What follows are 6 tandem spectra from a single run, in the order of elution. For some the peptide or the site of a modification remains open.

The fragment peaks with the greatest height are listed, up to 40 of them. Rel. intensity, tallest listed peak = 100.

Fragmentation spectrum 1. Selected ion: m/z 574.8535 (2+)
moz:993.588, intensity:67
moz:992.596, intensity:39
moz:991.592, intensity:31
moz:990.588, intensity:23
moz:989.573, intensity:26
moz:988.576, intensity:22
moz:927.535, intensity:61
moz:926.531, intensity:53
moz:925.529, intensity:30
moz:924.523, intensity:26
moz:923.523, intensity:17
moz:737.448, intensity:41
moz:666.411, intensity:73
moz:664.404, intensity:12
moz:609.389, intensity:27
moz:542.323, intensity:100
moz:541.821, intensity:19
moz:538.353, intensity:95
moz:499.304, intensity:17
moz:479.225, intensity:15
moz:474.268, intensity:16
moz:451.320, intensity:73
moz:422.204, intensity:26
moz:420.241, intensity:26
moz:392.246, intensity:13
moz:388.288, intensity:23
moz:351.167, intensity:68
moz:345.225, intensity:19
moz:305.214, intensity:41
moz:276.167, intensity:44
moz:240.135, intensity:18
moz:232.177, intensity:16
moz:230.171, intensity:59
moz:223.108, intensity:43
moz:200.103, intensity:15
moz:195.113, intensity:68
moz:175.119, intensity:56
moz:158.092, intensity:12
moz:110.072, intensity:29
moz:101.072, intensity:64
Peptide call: K[TMTpro]LEEAVR (50%); K[TMTpro]IEEAVR (15%); [TMTpro]-KLEEAVR (10%)
Peak annotations (first sequence):
moz:993.588, intensity:67, ann:n/a
moz:992.596, intensity:39, ann:n/a
moz:991.592, intensity:31, ann:n/a
moz:990.588, intensity:23, ann:n/a
moz:989.573, intensity:26, ann:n/a
moz:988.576, intensity:22, ann:n/a
moz:927.535, intensity:61, ann:n/a
moz:926.531, intensity:53, ann:n/a
moz:925.529, intensity:30, ann:n/a
moz:924.523, intensity:26, ann:n/a
moz:923.523, intensity:17, ann:n/a
moz:737.448, intensity:41, ann:n/a
moz:666.411, intensity:73, ann:n/a
moz:664.404, intensity:12, ann:n/a
moz:609.389, intensity:27, ann:n/a
moz:542.323, intensity:100, ann:n/a
moz:541.821, intensity:19, ann:n/a
moz:538.353, intensity:95, ann:n/a
moz:499.304, intensity:17, ann:n/a
moz:479.225, intensity:15, ann:n/a
moz:474.268, intensity:16, ann:y4
moz:451.320, intensity:73, ann:n/a
moz:422.204, intensity:26, ann:n/a
moz:420.241, intensity:26, ann:n/a
moz:392.246, intensity:13, ann:n/a
moz:388.288, intensity:23, ann:n/a
moz:351.167, intensity:68, ann:n/a
moz:345.225, intensity:19, ann:y3
moz:305.214, intensity:41, ann:whole tag
moz:276.167, intensity:44, ann:n/a
moz:240.135, intensity:18, ann:n/a
moz:232.177, intensity:16, ann:n/a
moz:230.171, intensity:59, ann:n/a
moz:223.108, intensity:43, ann:n/a
moz:200.103, intensity:15, ann:n/a
moz:195.113, intensity:68, ann:n/a
moz:175.119, intensity:56, ann:y1
moz:158.092, intensity:12, ann:y1-NH3
moz:110.072, intensity:29, ann:n/a
moz:101.072, intensity:64, ann:n/a

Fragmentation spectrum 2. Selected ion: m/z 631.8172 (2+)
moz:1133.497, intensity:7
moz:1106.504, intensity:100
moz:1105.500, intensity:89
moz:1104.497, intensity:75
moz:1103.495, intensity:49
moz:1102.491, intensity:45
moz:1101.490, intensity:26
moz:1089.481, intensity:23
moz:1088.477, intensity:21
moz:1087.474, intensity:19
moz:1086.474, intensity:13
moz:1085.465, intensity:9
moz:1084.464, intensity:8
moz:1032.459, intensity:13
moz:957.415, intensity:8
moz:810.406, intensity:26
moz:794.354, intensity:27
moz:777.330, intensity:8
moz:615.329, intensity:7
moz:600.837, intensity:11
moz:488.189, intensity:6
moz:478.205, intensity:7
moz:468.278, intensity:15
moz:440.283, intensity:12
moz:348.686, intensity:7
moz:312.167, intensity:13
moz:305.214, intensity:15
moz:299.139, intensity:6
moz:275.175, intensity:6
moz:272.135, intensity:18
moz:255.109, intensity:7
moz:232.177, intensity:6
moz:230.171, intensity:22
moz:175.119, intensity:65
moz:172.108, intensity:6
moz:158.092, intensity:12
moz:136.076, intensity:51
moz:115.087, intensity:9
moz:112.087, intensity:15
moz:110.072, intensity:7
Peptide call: [TMTpro]-YGGGGGGYNR with an M+1 precursor (70%)
Peak annotations:
moz:1133.497, intensity:7, ann:n/a
moz:1106.504, intensity:100, ann:n/a
moz:1105.500, intensity:89, ann:n/a
moz:1104.497, intensity:75, ann:n/a
moz:1103.495, intensity:49, ann:n/a
moz:1102.491, intensity:45, ann:n/a
moz:1101.490, intensity:26, ann:n/a
moz:1089.481, intensity:23, ann:n/a
moz:1088.477, intensity:21, ann:n/a
moz:1087.474, intensity:19, ann:n/a
moz:1086.474, intensity:13, ann:n/a
moz:1085.465, intensity:9, ann:n/a
moz:1084.464, intensity:8, ann:n/a
moz:1032.459, intensity:13, ann:n/a
moz:957.415, intensity:8, ann:n/a
moz:810.406, intensity:26, ann:b7
moz:794.354, intensity:27, ann:y9
moz:777.330, intensity:8, ann:y9-NH3
moz:615.329, intensity:7, ann:n/a
moz:600.837, intensity:11, ann:n/a
moz:488.189, intensity:6, ann:n/a
moz:478.205, intensity:7, ann:n/a
moz:468.278, intensity:15, ann:b1
moz:440.283, intensity:12, ann:a1
moz:348.686, intensity:7, ann:n/a
moz:312.167, intensity:13, ann:n/a
moz:305.214, intensity:15, ann:whole tag
moz:299.139, intensity:6, ann:n/a
moz:275.175, intensity:6, ann:n/a
moz:272.135, intensity:18, ann:y2-NH3
moz:255.109, intensity:7, ann:n/a
moz:232.177, intensity:6, ann:n/a
moz:230.171, intensity:22, ann:n/a
moz:175.119, intensity:65, ann:y1
moz:172.108, intensity:6, ann:n/a
moz:158.092, intensity:12, ann:y1-NH3
moz:136.076, intensity:51, ann:Imm-Y
moz:115.087, intensity:9, ann:n/a
moz:112.087, intensity:15, ann:Imm-R-NH3
moz:110.072, intensity:7, ann:n/a

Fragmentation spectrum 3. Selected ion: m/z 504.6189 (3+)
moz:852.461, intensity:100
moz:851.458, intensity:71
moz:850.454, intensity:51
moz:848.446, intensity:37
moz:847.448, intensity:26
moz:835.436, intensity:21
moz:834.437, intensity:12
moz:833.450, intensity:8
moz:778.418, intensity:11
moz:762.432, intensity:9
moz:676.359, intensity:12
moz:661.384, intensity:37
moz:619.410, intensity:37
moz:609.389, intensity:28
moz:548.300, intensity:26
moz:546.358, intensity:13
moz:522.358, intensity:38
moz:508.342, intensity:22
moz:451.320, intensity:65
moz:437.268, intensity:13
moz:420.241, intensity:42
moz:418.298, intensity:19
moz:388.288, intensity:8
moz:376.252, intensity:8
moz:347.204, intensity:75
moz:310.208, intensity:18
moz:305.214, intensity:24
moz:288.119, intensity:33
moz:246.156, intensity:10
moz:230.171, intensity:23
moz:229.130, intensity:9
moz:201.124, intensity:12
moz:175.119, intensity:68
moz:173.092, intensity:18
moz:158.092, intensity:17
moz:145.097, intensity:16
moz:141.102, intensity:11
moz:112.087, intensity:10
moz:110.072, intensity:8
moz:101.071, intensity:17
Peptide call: [TMTpro]-DQQTDPAK[TMTpro] with an M+1 precursor (99%)
Peak annotations:
moz:852.461, intensity:100, ann:n/a
moz:851.458, intensity:71, ann:n/a
moz:850.454, intensity:51, ann:n/a
moz:848.446, intensity:37, ann:n/a
moz:847.448, intensity:26, ann:n/a
moz:835.436, intensity:21, ann:n/a
moz:834.437, intensity:12, ann:n/a
moz:833.450, intensity:8, ann:n/a
moz:778.418, intensity:11, ann:n/a
moz:762.432, intensity:9, ann:n/a
moz:676.359, intensity:12, ann:b3
moz:661.384, intensity:37, ann:n/a
moz:619.410, intensity:37, ann:y3
moz:609.389, intensity:28, ann:n/a
moz:548.300, intensity:26, ann:b2
moz:546.358, intensity:13, ann:n/a
moz:522.358, intensity:38, ann:y2
moz:508.342, intensity:22, ann:n/a
moz:451.320, intensity:65, ann:y1
moz:437.268, intensity:13, ann:n/a
moz:420.241, intensity:42, ann:b1
moz:418.298, intensity:19, ann:n/a
moz:388.288, intensity:8, ann:n/a
moz:376.252, intensity:8, ann:n/a
moz:347.204, intensity:75, ann:n/a
moz:310.208, intensity:18, ann:y3++
moz:305.214, intensity:24, ann:whole tag
moz:288.119, intensity:33, ann:n/a
moz:246.156, intensity:10, ann:n/a
moz:230.171, intensity:23, ann:n/a
moz:229.130, intensity:9, ann:n/a
moz:201.124, intensity:12, ann:n/a
moz:175.119, intensity:68, ann:n/a
moz:173.092, intensity:18, ann:n/a
moz:158.092, intensity:17, ann:n/a
moz:145.097, intensity:16, ann:n/a
moz:141.102, intensity:11, ann:n/a
moz:112.087, intensity:10, ann:n/a
moz:110.072, intensity:8, ann:n/a
moz:101.071, intensity:17, ann:Imm-Q

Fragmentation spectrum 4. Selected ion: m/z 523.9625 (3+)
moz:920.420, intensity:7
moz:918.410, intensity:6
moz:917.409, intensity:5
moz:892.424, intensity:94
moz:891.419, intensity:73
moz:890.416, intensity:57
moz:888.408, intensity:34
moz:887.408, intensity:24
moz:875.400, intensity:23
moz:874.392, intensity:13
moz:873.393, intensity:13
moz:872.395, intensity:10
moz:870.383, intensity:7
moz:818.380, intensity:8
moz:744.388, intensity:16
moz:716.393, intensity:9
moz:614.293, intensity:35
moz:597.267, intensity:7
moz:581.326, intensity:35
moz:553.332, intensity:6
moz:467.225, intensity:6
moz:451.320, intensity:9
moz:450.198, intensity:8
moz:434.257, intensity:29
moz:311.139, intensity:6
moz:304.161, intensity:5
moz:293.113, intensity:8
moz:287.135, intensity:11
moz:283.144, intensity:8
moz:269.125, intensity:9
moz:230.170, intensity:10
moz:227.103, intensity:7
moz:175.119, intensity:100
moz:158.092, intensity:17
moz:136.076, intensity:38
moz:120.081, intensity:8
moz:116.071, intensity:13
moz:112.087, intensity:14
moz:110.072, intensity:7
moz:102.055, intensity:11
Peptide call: [TMTpro]-ASHPELQVEVR with an M+1 precursor (25%); [TMTpro]-RWFPAREFR with an M+1 precursor (5%)
Peak annotations (first sequence):
moz:920.420, intensity:7, ann:n/a
moz:918.410, intensity:6, ann:n/a
moz:917.409, intensity:5, ann:n/a
moz:892.424, intensity:94, ann:n/a
moz:891.419, intensity:73, ann:n/a
moz:890.416, intensity:57, ann:n/a
moz:888.408, intensity:34, ann:n/a
moz:887.408, intensity:24, ann:n/a
moz:875.400, intensity:23, ann:n/a
moz:874.392, intensity:13, ann:n/a
moz:873.393, intensity:13, ann:n/a
moz:872.395, intensity:10, ann:n/a
moz:870.383, intensity:7, ann:n/a
moz:818.380, intensity:8, ann:n/a
moz:744.388, intensity:16, ann:n/a
moz:716.393, intensity:9, ann:n/a
moz:614.293, intensity:35, ann:n/a
moz:597.267, intensity:7, ann:n/a
moz:581.326, intensity:35, ann:n/a
moz:553.332, intensity:6, ann:n/a
moz:467.225, intensity:6, ann:n/a
moz:451.320, intensity:9, ann:n/a
moz:450.198, intensity:8, ann:n/a
moz:434.257, intensity:29, ann:n/a
moz:311.139, intensity:6, ann:n/a
moz:304.161, intensity:5, ann:n/a
moz:293.113, intensity:8, ann:n/a
moz:287.135, intensity:11, ann:n/a
moz:283.144, intensity:8, ann:n/a
moz:269.125, intensity:9, ann:n/a
moz:230.170, intensity:10, ann:n/a
moz:227.103, intensity:7, ann:n/a
moz:175.119, intensity:100, ann:y1
moz:158.092, intensity:17, ann:y1-NH3
moz:136.076, intensity:38, ann:n/a
moz:120.081, intensity:8, ann:n/a
moz:116.071, intensity:13, ann:n/a
moz:112.087, intensity:14, ann:Imm-R-NH3
moz:110.072, intensity:7, ann:Imm-H
moz:102.055, intensity:11, ann:Imm-E

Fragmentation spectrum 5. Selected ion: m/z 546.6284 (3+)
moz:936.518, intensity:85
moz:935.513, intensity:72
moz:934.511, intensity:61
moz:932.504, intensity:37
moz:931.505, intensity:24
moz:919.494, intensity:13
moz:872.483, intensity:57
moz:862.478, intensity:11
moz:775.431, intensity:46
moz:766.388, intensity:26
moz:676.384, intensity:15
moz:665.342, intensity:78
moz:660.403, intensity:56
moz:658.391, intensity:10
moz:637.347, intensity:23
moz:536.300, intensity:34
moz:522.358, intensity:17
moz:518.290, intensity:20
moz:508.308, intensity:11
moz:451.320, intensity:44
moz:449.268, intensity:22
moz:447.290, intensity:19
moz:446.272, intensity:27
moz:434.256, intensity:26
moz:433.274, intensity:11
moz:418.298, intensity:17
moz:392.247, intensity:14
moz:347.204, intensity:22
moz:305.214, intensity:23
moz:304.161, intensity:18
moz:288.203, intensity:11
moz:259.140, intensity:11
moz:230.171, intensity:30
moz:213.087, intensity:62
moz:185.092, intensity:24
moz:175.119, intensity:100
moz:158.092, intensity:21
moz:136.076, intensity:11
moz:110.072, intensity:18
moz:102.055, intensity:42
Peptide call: [TMTpro]-SGSETPDLTVATR (99%)
Peak annotations:
moz:936.518, intensity:85, ann:n/a
moz:935.513, intensity:72, ann:n/a
moz:934.511, intensity:61, ann:n/a
moz:932.504, intensity:37, ann:n/a
moz:931.505, intensity:24, ann:n/a
moz:919.494, intensity:13, ann:n/a
moz:872.483, intensity:57, ann:y8
moz:862.478, intensity:11, ann:n/a
moz:775.431, intensity:46, ann:y7
moz:766.388, intensity:26, ann:b5
moz:676.384, intensity:15, ann:n/a
moz:665.342, intensity:78, ann:b4
moz:660.403, intensity:56, ann:y6
moz:658.391, intensity:10, ann:n/a
moz:637.347, intensity:23, ann:a4
moz:536.300, intensity:34, ann:b3
moz:522.358, intensity:17, ann:n/a
moz:518.290, intensity:20, ann:b3-H2O
moz:508.308, intensity:11, ann:a3
moz:451.320, intensity:44, ann:n/a
moz:449.268, intensity:22, ann:b2
moz:447.290, intensity:19, ann:n/a
moz:446.272, intensity:27, ann:y4
moz:434.256, intensity:26, ann:n/a
moz:433.274, intensity:11, ann:n/a
moz:418.298, intensity:17, ann:n/a
moz:392.247, intensity:14, ann:b1
moz:347.204, intensity:22, ann:y3
moz:305.214, intensity:23, ann:whole tag
moz:304.161, intensity:18, ann:n/a
moz:288.203, intensity:11, ann:n/a
moz:259.140, intensity:11, ann:y2-NH3
moz:230.171, intensity:30, ann:n/a
moz:213.087, intensity:62, ann:int. PD
moz:185.092, intensity:24, ann:int. PD-CO
moz:175.119, intensity:100, ann:y1
moz:158.092, intensity:21, ann:y1-NH3
moz:136.076, intensity:11, ann:n/a
moz:110.072, intensity:18, ann:n/a
moz:102.055, intensity:42, ann:Imm-E

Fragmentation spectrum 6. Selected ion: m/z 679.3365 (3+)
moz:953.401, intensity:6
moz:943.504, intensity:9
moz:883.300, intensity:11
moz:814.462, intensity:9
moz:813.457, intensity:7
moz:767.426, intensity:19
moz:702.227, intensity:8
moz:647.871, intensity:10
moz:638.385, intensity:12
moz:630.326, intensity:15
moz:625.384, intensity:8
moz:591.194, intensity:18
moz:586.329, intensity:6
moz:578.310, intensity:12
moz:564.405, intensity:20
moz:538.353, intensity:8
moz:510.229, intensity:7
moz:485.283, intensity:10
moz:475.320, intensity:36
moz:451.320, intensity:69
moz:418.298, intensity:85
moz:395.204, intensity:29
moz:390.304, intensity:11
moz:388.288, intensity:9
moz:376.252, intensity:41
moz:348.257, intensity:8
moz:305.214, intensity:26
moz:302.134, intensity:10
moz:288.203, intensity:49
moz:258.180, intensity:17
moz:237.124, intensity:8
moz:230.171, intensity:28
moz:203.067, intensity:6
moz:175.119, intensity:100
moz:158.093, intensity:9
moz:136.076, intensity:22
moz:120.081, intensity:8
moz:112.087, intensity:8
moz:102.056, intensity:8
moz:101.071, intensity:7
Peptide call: [TMTpro]-LPPLQDDGPSSDN[Deamidated]YGR (70%)
Peak annotations:
moz:953.401, intensity:6, ann:y9
moz:943.504, intensity:9, ann:n/a
moz:883.300, intensity:11, ann:n/a
moz:814.462, intensity:9, ann:n/a
moz:813.457, intensity:7, ann:n/a
moz:767.426, intensity:19, ann:n/a
moz:702.227, intensity:8, ann:n/a
moz:647.871, intensity:10, ann:n/a
moz:638.385, intensity:12, ann:n/a
moz:630.326, intensity:15, ann:n/a
moz:625.384, intensity:8, ann:n/a
moz:591.194, intensity:18, ann:n/a
moz:586.329, intensity:6, ann:n/a
moz:578.310, intensity:12, ann:n/a
moz:564.405, intensity:20, ann:n/a
moz:538.353, intensity:8, ann:n/a
moz:510.229, intensity:7, ann:y4
moz:485.283, intensity:10, ann:n/a
moz:475.320, intensity:36, ann:n/a
moz:451.320, intensity:69, ann:n/a
moz:418.298, intensity:85, ann:b1
moz:395.204, intensity:29, ann:y3
moz:390.304, intensity:11, ann:a1
moz:388.288, intensity:9, ann:n/a
moz:376.252, intensity:41, ann:n/a
moz:348.257, intensity:8, ann:n/a
moz:305.214, intensity:26, ann:whole tag
moz:302.134, intensity:10, ann:n/a
moz:288.203, intensity:49, ann:n/a
moz:258.180, intensity:17, ann:n/a
moz:237.124, intensity:8, ann:n/a
moz:230.171, intensity:28, ann:n/a
moz:203.067, intensity:6, ann:n/a
moz:175.119, intensity:100, ann:y1
moz:158.093, intensity:9, ann:y1-NH3
moz:136.076, intensity:22, ann:Imm-Y
moz:120.081, intensity:8, ann:n/a
moz:112.087, intensity:8, ann:Imm-R-NH3
moz:102.056, intensity:8, ann:n/a
moz:101.071, intensity:7, ann:Imm-Q

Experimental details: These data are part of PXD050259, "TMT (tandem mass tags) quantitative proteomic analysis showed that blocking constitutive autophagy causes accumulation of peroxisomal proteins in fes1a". The specimen is from Arabidopsis thaliana. Conditions of this sample: material: seedlings; medium: MS solid medium. Proteolytic enzyme: trypsin. The fragmentation method was HCD, and the measurements were made on Q Exactive HF.